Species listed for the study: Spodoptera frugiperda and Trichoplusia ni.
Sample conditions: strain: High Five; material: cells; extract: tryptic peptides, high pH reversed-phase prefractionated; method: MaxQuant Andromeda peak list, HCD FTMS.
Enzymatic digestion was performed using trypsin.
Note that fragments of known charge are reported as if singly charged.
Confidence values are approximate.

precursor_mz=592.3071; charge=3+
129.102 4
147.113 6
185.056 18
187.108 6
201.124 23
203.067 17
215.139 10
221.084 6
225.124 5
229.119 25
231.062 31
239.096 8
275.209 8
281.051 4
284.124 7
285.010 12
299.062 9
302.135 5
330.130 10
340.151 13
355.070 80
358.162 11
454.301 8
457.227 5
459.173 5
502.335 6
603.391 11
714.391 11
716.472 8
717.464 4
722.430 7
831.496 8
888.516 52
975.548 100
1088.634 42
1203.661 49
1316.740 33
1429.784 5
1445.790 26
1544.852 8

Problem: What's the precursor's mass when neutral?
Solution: M = (m/z − 1.00728) × 3 = 1773.899 Da.

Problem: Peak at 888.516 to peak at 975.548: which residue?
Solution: The observed gap, 87.032, agrees with the residue mass of serine (S), 87.032.

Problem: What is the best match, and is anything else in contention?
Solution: DDVELDLSGDLTNLKK
Probability correct: 0.99

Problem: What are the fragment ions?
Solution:
ion	m/z
y9	975.548
y8	888.516
y11	1203.661
y10	1088.634
y12	1316.740
b2	231.062
y13	1445.790
int(VE)	229.119
int(LS)	201.124
a2	203.067
int(ELD-H2O)	340.151
int(ELD)	358.162
y13-H2O 2+	714.391
b3	330.130
int(LT)	215.139
y6	716.472
y7	831.496
y14	1544.852
y2	275.209
y4	502.335
y1	147.113
int(DVEL)	457.227
b4	459.173
a3	302.135
y1-H2O	129.102